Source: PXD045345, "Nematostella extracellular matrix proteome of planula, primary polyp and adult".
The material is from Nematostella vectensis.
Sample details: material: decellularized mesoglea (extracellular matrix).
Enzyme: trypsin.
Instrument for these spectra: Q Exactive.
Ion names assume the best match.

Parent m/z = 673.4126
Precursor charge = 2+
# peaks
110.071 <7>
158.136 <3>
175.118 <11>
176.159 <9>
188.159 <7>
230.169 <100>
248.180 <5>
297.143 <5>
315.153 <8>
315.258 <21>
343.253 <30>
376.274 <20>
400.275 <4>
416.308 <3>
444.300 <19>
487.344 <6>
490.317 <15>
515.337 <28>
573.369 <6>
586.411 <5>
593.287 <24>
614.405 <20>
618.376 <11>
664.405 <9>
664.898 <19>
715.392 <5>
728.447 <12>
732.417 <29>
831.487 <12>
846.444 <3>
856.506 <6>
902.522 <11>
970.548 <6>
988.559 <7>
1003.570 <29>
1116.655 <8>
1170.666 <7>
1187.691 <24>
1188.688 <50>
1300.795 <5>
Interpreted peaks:
  230.169 intact tag
  343.253 b1+
  732.417 y4+
  1003.570 y7+
  515.337 b3+
  315.258 a1+
  376.274 y1+
  614.405 b4+
  444.300 b2+
  664.898 p-NH3++
  490.317 y2+
  728.447 b5+
  831.487 y5+
  902.522 y6+
  618.376 y3+
  664.405 p-H2O++
  487.344 a3+
  856.506 b6+
  970.548 b7+
  715.392 y4-NH3+
  586.411 a4+
  416.308 a2+
Suggested sequence: [+229.1629]-LTAVNQNK[+229.1629]
Estimated confidence: very high
Mods: a TMT 6/10/11-plex tag on the N-terminus and a TMT 6/10/11-plex tag on K8 | Molecular formula: C53[13C]8H106N14[15N]2O17 | Calculated monoisotopic mass: 1344.8131 Da | Mass error: -1.8 ppm | Share of listed intensity explained: 68% | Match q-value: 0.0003